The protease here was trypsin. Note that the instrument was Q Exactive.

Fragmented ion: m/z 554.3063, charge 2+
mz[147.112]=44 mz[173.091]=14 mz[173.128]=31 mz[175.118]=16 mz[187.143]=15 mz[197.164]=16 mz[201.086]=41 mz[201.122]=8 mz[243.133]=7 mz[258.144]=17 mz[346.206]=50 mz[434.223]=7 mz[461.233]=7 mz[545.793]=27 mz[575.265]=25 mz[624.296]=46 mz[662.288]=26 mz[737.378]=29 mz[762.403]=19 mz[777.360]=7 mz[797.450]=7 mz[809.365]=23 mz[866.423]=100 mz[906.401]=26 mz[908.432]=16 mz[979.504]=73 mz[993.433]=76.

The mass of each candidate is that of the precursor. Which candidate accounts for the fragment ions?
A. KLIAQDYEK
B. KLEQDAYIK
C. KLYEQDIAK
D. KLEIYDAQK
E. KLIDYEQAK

Final answer: D, KLEIYDAQK. For the b and y ions, the match counts are 3 for A, 4 for B, 3 for C, 8 for D and 5 for E.

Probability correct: 0.99
Peaks accounted for:
147.112,y1
243.133,internal LE
258.144,y2-NH3
346.206,y3
461.233,y4
545.793,precursor-NH3++
624.296,y5
737.378,y6
762.403,b6
866.423,y7
979.504,y8